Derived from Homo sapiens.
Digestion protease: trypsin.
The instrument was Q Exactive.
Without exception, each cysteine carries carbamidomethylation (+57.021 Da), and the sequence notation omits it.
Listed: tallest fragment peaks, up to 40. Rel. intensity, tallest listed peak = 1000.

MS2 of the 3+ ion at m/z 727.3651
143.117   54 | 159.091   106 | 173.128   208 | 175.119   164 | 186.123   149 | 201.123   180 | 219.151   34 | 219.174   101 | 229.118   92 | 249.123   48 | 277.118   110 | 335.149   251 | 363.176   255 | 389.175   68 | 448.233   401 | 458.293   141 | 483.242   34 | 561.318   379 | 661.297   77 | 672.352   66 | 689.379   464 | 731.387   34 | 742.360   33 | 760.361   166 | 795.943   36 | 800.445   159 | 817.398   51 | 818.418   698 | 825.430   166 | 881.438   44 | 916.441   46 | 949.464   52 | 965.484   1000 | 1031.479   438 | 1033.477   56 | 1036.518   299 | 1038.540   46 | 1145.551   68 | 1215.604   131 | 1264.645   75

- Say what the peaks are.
  y1 = 175.119, y2 = 335.149, y3 = 448.233, y4 = 561.318, y5 = 689.379, y6 = 818.418, y7 = 965.484, y7^2+ = 483.242, y8 = 1036.518, y10 = 1264.645, b8 = 661.297, b9 = 760.361, b10 = 817.398, b11 = 916.441, b12 = 1031.479, b14 = 1215.604, y5-NH3 = 672.352, b9-H2O = 742.360, int(DL-CO) = 201.123, int(DL) = 229.118, int(FE-CO) = 249.123, int(FE) = 277.118

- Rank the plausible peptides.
  ASGGPYGAVGVDLAFEQLLCR
Estimated probability: 0.99
Other contenders: none in contention

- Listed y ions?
  y1, y2, y3, y4, y5, y6, y7, y8 and y10.

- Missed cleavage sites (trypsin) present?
  None present.

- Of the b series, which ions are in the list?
  b8, b9, b10, b11, b12 and b14.

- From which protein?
  Heat shock 70 kDa protein 12B (HSPA12B, Q96MM6), residues 346 to 366.